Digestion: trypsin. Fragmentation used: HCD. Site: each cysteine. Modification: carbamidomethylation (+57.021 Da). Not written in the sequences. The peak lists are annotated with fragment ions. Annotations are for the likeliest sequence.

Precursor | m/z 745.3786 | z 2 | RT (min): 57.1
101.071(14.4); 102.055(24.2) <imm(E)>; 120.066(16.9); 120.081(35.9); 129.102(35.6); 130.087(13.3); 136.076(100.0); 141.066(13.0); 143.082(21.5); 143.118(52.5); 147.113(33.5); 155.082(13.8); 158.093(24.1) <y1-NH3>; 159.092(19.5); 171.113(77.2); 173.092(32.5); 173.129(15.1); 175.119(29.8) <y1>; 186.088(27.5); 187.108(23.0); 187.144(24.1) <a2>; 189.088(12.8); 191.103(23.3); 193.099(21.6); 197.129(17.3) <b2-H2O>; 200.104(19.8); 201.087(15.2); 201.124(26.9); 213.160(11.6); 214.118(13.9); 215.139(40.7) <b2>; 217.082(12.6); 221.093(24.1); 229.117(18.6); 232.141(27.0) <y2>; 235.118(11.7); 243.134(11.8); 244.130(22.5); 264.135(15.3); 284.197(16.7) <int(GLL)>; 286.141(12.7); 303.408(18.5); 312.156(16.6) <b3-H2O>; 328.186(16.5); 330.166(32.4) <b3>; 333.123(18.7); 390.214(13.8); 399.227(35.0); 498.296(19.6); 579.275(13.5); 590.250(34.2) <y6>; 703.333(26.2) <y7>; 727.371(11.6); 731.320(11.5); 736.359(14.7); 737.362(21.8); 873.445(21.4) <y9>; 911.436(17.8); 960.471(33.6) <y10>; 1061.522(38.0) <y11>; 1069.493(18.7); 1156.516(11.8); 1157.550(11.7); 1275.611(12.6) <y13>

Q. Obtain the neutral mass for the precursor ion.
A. 1488.743 Da, which is the difference m/z − 1.00728 multiplied by 2.

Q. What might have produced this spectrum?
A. ITDVTSGLLGGEDGR (0.99)

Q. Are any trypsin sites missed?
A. No site was missed.

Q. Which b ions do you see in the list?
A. b2 and b3.

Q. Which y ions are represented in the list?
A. y1, y2, y6, y7, y9, y10, y11 and y13.

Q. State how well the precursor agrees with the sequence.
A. The m/z calculates to 745.3783, so the error is +0.4 ppm.